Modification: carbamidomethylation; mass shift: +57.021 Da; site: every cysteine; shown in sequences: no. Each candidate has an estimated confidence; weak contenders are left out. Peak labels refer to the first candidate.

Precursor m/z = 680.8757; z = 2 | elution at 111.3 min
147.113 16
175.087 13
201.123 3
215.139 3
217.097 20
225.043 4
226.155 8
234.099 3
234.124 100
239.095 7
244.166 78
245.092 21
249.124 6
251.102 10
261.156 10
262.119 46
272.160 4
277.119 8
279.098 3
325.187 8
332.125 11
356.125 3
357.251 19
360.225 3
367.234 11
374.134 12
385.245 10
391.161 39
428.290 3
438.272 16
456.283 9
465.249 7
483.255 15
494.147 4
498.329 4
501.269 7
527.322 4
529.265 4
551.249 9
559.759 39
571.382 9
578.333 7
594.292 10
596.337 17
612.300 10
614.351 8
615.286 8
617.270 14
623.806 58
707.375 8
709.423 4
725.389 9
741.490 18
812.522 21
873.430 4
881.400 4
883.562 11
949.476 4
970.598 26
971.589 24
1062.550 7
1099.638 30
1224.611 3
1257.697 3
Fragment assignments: 147.113 [y1 +K]; 244.166 [y2 +P]; 357.251 [y3 +I]; 571.382 [y5 +TI]; 741.490 [y7 +GL]; 812.522 [y8 +A]; 883.562 [y9 +A]; 970.598 [y10 +S]; 1099.638 [y11 +E]; 262.119 [b2 +NF]; 391.161 [b3 +E]; 226.155 [y2-18]; 245.092 [b2-17]; 374.134 [b3-17]; 234.124 [a2]; 215.139 [internal LT]; 249.124 [internal FE-28]; 272.160 [internal GLT]; 277.119 [internal FE]; 385.245 [internal GLTI]
Shortlist:
  NFESAAGLTIIPK (prob. 99%)
Calculated monoisotopic mass: 1359.7398 Da; Precursor mass error: -2.2 ppm; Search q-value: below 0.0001; Measured neutral mass: 1359.737 Da; Order not shown by the fragments: N1-F2, G7-L8, T9-I10

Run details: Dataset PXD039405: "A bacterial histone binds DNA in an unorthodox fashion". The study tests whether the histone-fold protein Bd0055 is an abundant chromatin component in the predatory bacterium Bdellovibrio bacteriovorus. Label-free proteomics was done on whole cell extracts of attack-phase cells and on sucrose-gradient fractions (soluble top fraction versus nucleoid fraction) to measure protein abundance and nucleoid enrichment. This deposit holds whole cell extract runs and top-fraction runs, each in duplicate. Sample conditions: organism: Bdellovibrio bacteriovorus; material: cells; extract: whole cell extract; method: Q Exactive, HCD, 120 min gradient. The proteins underwent trypsin digestion. Dissociation method: HCD.